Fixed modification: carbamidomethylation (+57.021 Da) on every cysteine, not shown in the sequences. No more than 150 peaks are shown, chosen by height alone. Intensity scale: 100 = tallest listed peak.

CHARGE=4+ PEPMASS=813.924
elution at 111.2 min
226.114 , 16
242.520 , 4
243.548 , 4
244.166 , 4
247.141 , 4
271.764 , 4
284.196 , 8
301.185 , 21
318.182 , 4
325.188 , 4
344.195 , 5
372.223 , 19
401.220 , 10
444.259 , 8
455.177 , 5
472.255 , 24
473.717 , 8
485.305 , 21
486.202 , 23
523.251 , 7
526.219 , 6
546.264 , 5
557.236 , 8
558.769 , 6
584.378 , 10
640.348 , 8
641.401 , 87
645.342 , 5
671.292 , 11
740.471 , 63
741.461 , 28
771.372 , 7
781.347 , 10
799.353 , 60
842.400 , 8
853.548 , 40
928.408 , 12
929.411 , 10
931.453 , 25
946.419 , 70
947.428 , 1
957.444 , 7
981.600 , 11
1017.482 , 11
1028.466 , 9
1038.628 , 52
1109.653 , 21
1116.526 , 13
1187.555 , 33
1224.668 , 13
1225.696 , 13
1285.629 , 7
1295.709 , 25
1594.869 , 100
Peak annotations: 244.166: y2 +PK, 301.185: y3 +G, 372.223: y4 +A, 485.305: y5 +L, 584.378: y6 +V, 641.401: y7 +G, 740.471: y8 +V, 853.548: y9 +L, 981.600: y10 +Q, 1038.628: y11 +G, 1109.653: y12 +A, 1224.668: y13 +D, 1295.709: y14 +A, 1594.869: y17 +PAM, 671.292: b7, 799.353: b8 +Q, 946.419: b9 +F, 1116.526: b11 +VA, 1187.555: b12 +A, 455.177: b4-NH3, 526.219: b5-NH3, 781.347: b8-H2O, 928.408: b9-H2O, 1028.466: b10-NH3, 247.141: int FV, 284.196: int VLA, 318.182: int FVA, 344.195: int PVF, 472.255: int PVFGA, 486.202: int PAMAD, 557.236: int PAMADA, 929.411: b9-H2O 13C, 947.428: b9 13C
Candidate sequences:
1) QVEDAGAQFVAAPVFGAPAMADAGQLVGVLAGPK	very strong
Chemical formula: C146H230N38O44S
Calculated mass: 3251.6649 Da
Share of listed intensity explained: 80%
Bond coverage: 19 of 33
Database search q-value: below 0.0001
Protein match: Uncharacterized protein (SMACR_00871, A0A8S9A7H8)

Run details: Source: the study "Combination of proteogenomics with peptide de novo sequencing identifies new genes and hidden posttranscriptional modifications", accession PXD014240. Species: Sordaria macrospora. Digestion of the proteins employed trypsin.